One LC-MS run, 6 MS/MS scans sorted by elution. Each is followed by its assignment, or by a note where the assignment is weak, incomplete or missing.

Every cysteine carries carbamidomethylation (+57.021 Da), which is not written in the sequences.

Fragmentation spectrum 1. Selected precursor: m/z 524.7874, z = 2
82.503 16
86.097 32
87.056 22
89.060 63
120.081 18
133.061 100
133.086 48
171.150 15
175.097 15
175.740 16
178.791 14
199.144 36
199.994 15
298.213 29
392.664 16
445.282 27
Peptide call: VVVFVTDGVN
Estimated probability: 85%
Mods: none
Organism: Stylophora pistillata
Neutral mass: 1047.560 Da
Cleavage: one end was not made by the enzyme
Stretches of unproven order: V5-V9
Peaks accounted for:
- immonium N, 87.056
- immonium F, 120.081
- y1, 133.061
- a2, 171.150
- b2, 199.144
- b3, 298.213
- b4, 445.282

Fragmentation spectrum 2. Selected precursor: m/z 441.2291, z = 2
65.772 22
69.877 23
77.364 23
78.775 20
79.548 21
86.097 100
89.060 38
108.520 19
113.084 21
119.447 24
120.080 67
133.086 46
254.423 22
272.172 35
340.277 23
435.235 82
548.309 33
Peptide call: EGFIYPR
Estimated probability: 90%
Mods: none
Organism: Stylophora pistillata
Neutral mass: 880.444 Da
Cleavage: one end was not made by the enzyme
Stretches of unproven order: E1-F3, P6-R7
Peaks accounted for:
- immonium L/I, 86.097
- immonium F, 120.080
- y2, 272.172
- y3, 435.235
- y4, 548.309

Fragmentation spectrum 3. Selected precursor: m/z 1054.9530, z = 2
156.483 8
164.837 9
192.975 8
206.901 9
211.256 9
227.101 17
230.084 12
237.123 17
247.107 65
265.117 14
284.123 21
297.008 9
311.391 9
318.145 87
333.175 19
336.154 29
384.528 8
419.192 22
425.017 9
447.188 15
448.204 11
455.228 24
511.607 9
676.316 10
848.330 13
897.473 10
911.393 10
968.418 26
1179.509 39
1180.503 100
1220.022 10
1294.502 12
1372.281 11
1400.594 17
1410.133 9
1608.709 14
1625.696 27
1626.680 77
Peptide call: YTAFPEGYPN(+0.98)YEVEDGEK
Estimated probability: 98%
Mods: deamidation on N10
Organism: Stylophora pistillata
Neutral mass: 2107.891 Da
Stretches of unproven order: Y1-T2, P5-E6, G7-Y8, P9-N10, Y11-E12, V13-E14, G16-K18
Peaks accounted for:
- PE internal, 227.101
- a2, 237.123
- b2-H2O, 247.107
- b2, 265.117
- PEG internal, 284.123
- b3-H2O, 318.145
- y3, 333.175
- b3, 336.154
- PEGY internal, 447.188
- y4, 448.204
- y6, 676.316
- b8-H2O, 911.393
- y8, 968.418
- y10, 1180.503
- y12, 1400.594
- y14, 1626.680

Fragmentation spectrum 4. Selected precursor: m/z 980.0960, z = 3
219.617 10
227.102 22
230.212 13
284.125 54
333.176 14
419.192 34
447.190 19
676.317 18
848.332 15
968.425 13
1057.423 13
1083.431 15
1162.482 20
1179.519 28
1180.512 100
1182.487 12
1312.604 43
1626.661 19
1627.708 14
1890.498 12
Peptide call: GVVTDDDKYTAFPEGYPN(+0.98)YEVEDGEK
Estimated probability: 60%
Neutral mass: 2937.266 Da
Peaks accounted for:
- PE internal, 227.102
- PEG internal, 284.125
- y3, 333.176
- PEGY internal, 447.190
- y6, 676.317
- y8, 968.425
- y9, 1083.431
- y10-H2O, 1162.482
- y10, 1180.512
- b12, 1312.604
- y14, 1626.661

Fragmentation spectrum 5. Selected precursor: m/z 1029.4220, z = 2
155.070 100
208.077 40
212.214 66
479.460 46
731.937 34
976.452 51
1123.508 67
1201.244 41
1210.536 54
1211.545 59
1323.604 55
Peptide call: DDN(+0.98)EEMLSFEVDEVEEK
Estimated probability: 60%
Neutral mass: 2056.829 Da
Peaks accounted for:
- y8, 976.452
- y9, 1123.508
- y10, 1210.536
- y10+i, 1211.545

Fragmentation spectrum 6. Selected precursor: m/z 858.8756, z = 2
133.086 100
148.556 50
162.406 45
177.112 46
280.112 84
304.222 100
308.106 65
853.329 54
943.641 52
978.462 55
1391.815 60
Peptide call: CFSEVDPVDFAAACK at M+1
Estimated probability: 60%
Neutral mass: 1715.737 Da (M+1 peak)
Peaks accounted for:
- a2, 280.112
- b2, 308.106
- y9, 978.462

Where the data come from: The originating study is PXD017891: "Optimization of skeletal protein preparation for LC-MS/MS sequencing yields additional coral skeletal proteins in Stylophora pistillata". Source organism: Stylophora pistillata. Recorded for this sample: material: skeleton organic matrix; extract: water-insoluble organic matrix (ISOM). Proteins were proteolysed with trypsin. Tandem mass spectra were obtained on Orbitrap Fusion Lumos.